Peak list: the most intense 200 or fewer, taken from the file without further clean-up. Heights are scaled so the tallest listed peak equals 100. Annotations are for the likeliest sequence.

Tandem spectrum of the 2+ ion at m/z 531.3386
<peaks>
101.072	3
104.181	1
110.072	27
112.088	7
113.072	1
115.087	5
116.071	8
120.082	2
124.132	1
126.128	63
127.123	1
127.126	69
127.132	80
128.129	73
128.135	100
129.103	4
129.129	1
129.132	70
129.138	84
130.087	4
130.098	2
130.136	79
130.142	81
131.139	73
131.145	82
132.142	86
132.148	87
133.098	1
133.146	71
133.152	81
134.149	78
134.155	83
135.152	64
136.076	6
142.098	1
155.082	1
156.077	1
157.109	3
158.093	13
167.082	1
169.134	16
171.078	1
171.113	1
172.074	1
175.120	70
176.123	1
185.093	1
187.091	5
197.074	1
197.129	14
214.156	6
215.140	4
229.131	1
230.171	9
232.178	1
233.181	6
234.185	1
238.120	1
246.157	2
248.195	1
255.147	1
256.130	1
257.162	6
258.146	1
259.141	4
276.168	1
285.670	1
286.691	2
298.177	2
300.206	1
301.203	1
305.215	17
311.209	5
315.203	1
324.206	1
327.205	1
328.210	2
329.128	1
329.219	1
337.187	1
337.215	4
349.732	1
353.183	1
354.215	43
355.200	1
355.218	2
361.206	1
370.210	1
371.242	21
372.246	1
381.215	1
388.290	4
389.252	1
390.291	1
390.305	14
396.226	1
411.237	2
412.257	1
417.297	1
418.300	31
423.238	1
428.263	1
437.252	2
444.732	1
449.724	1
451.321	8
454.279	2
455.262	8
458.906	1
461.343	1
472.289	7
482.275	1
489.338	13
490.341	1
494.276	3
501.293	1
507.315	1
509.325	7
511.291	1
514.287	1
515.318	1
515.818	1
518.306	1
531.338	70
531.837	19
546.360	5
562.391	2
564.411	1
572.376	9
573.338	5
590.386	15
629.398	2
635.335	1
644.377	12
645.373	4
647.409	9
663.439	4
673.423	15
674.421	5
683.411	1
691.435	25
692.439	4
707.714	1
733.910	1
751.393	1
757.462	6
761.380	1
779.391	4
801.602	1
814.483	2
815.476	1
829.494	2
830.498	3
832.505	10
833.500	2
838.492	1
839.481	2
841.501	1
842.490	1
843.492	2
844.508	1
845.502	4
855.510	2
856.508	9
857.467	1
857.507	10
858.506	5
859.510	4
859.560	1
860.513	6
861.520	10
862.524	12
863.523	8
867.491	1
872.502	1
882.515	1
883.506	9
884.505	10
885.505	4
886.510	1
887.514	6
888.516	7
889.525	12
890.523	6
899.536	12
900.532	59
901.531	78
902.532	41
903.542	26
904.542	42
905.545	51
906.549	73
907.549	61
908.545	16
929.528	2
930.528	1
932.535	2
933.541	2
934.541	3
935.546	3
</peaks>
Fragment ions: 175.120 is y1, 371.242 is y3, 472.289 is y4, 573.338 is y5, 644.377 is y6, 418.300 is b1, 489.338 is b2, 590.386 is b3, 691.435 is b4, 157.109 is y1-18, 158.093 is y1-17, 257.162 is y2-17, 354.215 is y3-17, 454.279 is y4-18, 455.262 is y4-17, 572.376 is b3-18, 673.423 is b4-18, 390.305 is a1, 461.343 is a2, 562.391 is a3, 663.439 is a4, 531.338 is precursor^2, 298.177 is internal TPV, 112.088 is imm. R-17, 305.215 is whole tag, 126.128 is tag reporter, 127.123 is tag reporter, 127.126 is tag reporter, 127.132 is tag reporter, 128.129 is tag reporter, 128.135 is tag reporter, 129.129 is tag reporter, 129.132 is tag reporter, 129.138 is tag reporter, 130.136 is tag reporter, 130.142 is tag reporter, 131.139 is tag reporter, 131.145 is tag reporter, 132.142 is tag reporter, 132.148 is tag reporter, 133.146 is tag reporter, 133.152 is tag reporter, 134.149 is tag reporter, 134.155 is tag reporter, 135.152 is tag reporter, 176.123 is y1 isotope, 355.218 is y3-17 isotope, 372.246 is y3 isotope, 490.341 is b2 isotope, 531.837 is precursor^2 isotope, 674.421 is b4-18 isotope, 692.439 is b4 isotope
Best candidate: (tmtpro)-LATTPVR (highly likely)
Modifications: a TMTpro tag on the N-terminus
Chemical formula: C41[13C]7H85N11[15N]2O13
Calculated mass: 1060.6565 Da
Precursor mass error: +5.8 ppm
Explained intensity: 68%
Protein: Dimethylglycine dehydrogenase, mitochondrial (Dmgdh, Q9DBT9)
Organism: Mus musculus
Residues whose order the peaks leave open: P5-V6

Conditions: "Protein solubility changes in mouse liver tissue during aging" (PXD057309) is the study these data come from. Species: Mus musculus. Recorded for this sample: run type: fraction series; material: liver; fraction: 40. Cleaved with trypsin. Spectra were acquired by HCD fragmentation; the instrument was Orbitrap Exploris 480.